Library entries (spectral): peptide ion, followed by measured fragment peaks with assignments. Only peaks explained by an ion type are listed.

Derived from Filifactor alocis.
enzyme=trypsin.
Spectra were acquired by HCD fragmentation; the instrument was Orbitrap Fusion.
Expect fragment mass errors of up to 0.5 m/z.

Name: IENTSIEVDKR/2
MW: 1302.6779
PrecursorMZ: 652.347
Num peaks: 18
215.20 64 a2+
243.14 56 b2+
303.13 100 y2+
357.12 24 b3+
423.76 17 y7++
474.23 14 y8++
517.20 29 y4+
531.27 65 y9++
595.78 53 y10++
643.64 54 p-H2O++
646.29 47 y5+
647.40 16 y5+ 13C
759.50 58 y6+
846.40 87 y7+
847.34 30 y7+ 13C
947.46 51 y8+
1061.41 92 y9+
1062.43 53 y9+ 13C
Posterior probability: 99%

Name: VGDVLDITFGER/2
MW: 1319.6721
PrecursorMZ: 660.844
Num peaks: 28
157.07 12 b2+ or y1-H2O+
175.12 5 y1+
244.11 5 a3+
272.02 92 b3+
343.16 37 a4+
361.26 8 y3+
371.25 15 b4+
372.13 4 b4+ 13C
456.28 13 a5+
484.19 6 b5+
491.19 3 y4-NH3+
508.20 13 y4+
599.26 7 b6+
609.23 39 y5+
610.30 12 y5+ 13C
722.27 38 y6+
723.40 11 y6+ 13C
837.30 85 y7+
838.26 34 y7+ 13C
950.38 100 y8+
951.37 43 y8+ 13C
1031.46 3 y9-H2O+
1049.46 16 y9+
1050.47 9 y9+ 13C
1164.53 11 y10+
1165.46 9 y10+ 13C
1221.52 19 y11+
1222.46 14 y11+ 13C
Posterior probability: 99%

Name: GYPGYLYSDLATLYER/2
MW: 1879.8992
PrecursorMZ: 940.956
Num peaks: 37
175.08 8 y1+
193.12 11 a2+
221.13 3 b2+
304.13 5 y2+
318.15 48 b3+
375.07 5 b4+
467.28 9 y3+
510.11 8 a5+
538.16 10 b5+
580.22 6 y4+
623.25 7 a6+
651.25 7 b6+
652.37 3 b6+ 13C
681.27 15 y5+
682.30 4 y5+ 13C
752.26 18 y6+
753.30 9 y6+ 13C
786.30 5 a7+
796.29 7 b7-H2O+
821.82 8 y14-H2O++
831.03 100 y14++
865.34 27 y7+
866.43 6 y7+ 13C
980.31 21 y8+
981.33 9 y8+ 13C
1049.35 4 y9-H2O+
1067.42 59 y9+
1068.42 31 y9+ 13C
1230.46 81 y10+
1231.46 49 y10+ 13C
1343.57 34 y11+
1344.57 30 y11+ 13C
1506.59 9 y12+
1563.65 8 y13+
1564.60 9 y13+ 13C
1660.67 5 y14+
1661.77 4 y14+ 13C
Posterior probability: 99%

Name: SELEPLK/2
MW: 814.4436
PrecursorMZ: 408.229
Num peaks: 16
147.02 23 y1+
189.05 73 a2+
217.02 40 b2+
242.07 3 y2-H2O+
243.15 7 y2-NH3+
260.09 11 y2+
330.08 2 b3+
340.19 8 y3-NH3+
357.18 100 y3+
358.18 24 y3+ 13C
468.27 25 y4-H2O+
486.29 8 y4+
599.27 33 y5+
600.35 15 y5+ 13C
728.42 5 y6+
729.35 2 y6+ 13C
Posterior probability: 99%

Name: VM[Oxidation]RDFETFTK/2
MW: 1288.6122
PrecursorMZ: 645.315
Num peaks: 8
147.15 100 y1+
248.12 100 y2+
496.24 54 y4+
636.37 94 p-H2O++
794.34 72 b6+
887.46 33 y7+
895.28 75 b7+
1042.41 69 b8+
Posterior probability: 99%